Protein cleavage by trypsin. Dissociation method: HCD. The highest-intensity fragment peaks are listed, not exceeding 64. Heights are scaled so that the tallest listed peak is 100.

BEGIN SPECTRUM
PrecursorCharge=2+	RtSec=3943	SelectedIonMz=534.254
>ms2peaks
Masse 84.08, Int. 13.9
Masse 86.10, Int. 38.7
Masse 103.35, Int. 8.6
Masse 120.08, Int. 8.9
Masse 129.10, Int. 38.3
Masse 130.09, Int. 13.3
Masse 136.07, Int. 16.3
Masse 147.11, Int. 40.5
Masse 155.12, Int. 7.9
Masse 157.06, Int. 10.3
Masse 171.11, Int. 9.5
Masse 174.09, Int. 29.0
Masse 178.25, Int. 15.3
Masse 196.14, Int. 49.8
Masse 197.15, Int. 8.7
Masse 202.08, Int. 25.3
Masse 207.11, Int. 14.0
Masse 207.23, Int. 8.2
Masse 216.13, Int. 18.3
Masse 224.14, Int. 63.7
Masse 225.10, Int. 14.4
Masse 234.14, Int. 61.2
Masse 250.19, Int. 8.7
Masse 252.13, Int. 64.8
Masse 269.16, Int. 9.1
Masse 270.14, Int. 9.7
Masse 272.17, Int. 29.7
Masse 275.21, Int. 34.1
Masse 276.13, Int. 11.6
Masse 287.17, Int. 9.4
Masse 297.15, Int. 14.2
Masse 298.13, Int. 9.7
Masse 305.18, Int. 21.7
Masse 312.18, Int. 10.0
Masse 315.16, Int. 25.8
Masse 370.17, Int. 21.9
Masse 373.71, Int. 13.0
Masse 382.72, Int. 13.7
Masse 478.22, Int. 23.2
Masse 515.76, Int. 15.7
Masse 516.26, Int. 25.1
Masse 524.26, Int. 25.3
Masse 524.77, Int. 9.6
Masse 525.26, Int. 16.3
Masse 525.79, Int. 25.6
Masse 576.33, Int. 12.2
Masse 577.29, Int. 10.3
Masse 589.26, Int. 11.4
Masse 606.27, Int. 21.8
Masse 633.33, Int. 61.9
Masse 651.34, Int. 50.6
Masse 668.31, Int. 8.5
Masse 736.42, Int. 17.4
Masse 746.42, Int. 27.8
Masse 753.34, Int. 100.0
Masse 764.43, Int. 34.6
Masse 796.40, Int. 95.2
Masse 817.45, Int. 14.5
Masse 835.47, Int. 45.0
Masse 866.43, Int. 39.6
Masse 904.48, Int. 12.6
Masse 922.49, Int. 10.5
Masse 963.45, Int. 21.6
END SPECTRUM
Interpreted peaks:
ion	m/z
y1+ +K	147.11
y2+ +S	234.14
y4+ +ED	478.22
y5+ +Q	606.27
y6+ +F	753.34
y7+ +L	866.43
b2+ +NS	202.08
b3+ +L	315.16
y1-H2O+	129.10
y1-NH3+	130.09
y2-H2O+	216.13
y5-NH3+	589.26
b3-H2O+	297.15
b3-NH3+	298.13
a2+	174.09
a3+	287.17
precursor-H2O++	525.26
K-NH3 immonium	84.08
L/I immonium	86.10
F immonium	120.08
ID: NSLFQEDSK, 99%
Elemental formula: C45H70N12O18; Explained intensity: 36%; Bonds covered: 6 of 8; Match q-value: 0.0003; Precursor neutral mass: 1066.493 Da